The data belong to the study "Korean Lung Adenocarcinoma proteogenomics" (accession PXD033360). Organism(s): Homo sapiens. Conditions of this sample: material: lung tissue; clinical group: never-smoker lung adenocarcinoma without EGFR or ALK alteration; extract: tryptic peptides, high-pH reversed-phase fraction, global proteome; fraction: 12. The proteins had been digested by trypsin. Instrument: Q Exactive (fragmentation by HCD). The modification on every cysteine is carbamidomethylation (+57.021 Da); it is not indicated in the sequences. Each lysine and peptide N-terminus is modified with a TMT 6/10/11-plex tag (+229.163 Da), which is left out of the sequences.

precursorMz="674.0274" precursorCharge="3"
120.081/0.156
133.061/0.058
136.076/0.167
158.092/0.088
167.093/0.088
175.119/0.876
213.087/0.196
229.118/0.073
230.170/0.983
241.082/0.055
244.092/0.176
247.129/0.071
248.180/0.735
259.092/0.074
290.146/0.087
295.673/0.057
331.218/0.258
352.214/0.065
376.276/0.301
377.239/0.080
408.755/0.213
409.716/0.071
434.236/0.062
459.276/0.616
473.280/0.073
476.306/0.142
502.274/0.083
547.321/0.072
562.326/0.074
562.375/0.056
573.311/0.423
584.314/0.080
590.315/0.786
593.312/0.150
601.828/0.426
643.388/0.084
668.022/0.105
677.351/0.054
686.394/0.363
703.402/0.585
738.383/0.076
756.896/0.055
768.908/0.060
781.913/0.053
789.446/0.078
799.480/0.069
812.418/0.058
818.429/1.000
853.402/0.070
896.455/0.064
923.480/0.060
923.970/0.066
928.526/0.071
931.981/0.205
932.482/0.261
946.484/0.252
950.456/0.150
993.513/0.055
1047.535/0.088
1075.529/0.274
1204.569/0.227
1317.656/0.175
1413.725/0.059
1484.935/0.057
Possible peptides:
  TQMLDQEELLASTRR, 0.99
Modifications: only the fixed ones; Cleavages seen: 11 of 14; Stretches of unproven order: A11-R14
Peak annotations:
120.081/0.156 ?
133.061/0.058 ?
136.076/0.167 ?
158.092/0.088 y1-NH3
167.093/0.088 ?
175.119/0.876 y1
213.087/0.196 ?
229.118/0.073 LD internal
230.170/0.983 cleaved tag
241.082/0.055 EE-H2O internal
244.092/0.176 DQ internal
247.129/0.071 ?
248.180/0.735 ?
259.092/0.074 EE internal
290.146/0.087 ?
295.673/0.057 y5++
331.218/0.258 b1
352.214/0.065 y6++
376.276/0.301 ?
377.239/0.080 ?
408.755/0.213 y7++
409.716/0.071 ?
434.236/0.062 ?
459.276/0.616 b2
473.280/0.073 y8++
476.306/0.142 ?
502.274/0.083 y4-NH3
547.321/0.072 ?
562.326/0.074 a3
562.375/0.056 ?
573.311/0.423 y5-NH3
584.314/0.080 ?
590.315/0.786 b3
593.312/0.150 y10-NH3++
601.828/0.426 y10++
643.388/0.084 ?
668.022/0.105 precursor-H2O+++
677.351/0.054 ?
686.394/0.363 y6-NH3
703.402/0.585 b4
738.383/0.076 ?
756.896/0.055 ?
768.908/0.060 ?
781.913/0.053 ?
789.446/0.078 ?
799.480/0.069 y7-NH3
812.418/0.058 ?
818.429/1.000 b5
853.402/0.070 ?
896.455/0.064 ?
923.480/0.060 b14++
923.970/0.066 ?
928.526/0.071 y8-NH3
931.981/0.205 ?
932.482/0.261 ?
946.484/0.252 b6
950.456/0.150 ?
993.513/0.055 ?
1047.535/0.088 a7
1075.529/0.274 b7
1204.569/0.227 b8
1317.656/0.175 b9
1413.725/0.059 b10-NH3
1484.935/0.057 ?